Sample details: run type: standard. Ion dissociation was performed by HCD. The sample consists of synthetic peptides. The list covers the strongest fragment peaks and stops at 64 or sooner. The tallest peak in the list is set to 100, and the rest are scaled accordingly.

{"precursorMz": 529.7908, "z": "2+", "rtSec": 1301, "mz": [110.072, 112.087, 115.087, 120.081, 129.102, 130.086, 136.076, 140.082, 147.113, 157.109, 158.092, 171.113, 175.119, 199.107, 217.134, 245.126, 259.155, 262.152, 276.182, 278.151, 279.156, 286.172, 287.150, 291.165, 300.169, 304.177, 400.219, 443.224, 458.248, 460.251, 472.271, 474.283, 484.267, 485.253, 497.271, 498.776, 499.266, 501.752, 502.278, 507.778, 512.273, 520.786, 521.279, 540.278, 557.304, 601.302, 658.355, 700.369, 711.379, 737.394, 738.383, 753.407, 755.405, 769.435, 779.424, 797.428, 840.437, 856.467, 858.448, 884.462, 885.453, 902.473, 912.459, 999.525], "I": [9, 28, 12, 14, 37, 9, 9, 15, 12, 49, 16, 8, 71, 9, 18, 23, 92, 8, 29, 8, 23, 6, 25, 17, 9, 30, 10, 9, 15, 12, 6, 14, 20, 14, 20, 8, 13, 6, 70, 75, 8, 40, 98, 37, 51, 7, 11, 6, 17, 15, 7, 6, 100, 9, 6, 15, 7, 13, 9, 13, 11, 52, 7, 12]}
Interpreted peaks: y1 (175.119), y2 (262.152), y4 (460.251), y5 (557.304), y5++ (279.156), y6 (658.355), y7 (755.405), y8 (902.473), b2 (304.177), b4 (502.278), b5++ (300.169), b7 (797.428), b8 (884.462), y1-H2O (157.109), y1-NH3 (158.092), y2-NH3 (245.126), y4-NH3 (443.224), y5-NH3 (540.278), y7-H2O (737.394), y7-NH3 (738.383), y8-NH3 (885.453), b2-NH3 (287.150), b4-H2O (484.267), b4-NH3 (485.253), b5-H2O++ (291.165), b7-H2O (779.424), a2 (276.182), a4 (474.283), a7 (769.435), a8 (856.467), precursor-H2O++ (520.786), precursor-NH3++ (521.279), internal PT-CO (171.113), internal PT (199.107), Imm-R-NH3 (112.087), Imm-F (120.081)
Potential peptides:
1. RFPTPPTSR - 0.99
Modifications: none | Formula: C47H75N15O13 | Monoisotopic mass: 1057.5669 Da | Error: +0.2 ppm | Observed mass: 1057.567 Da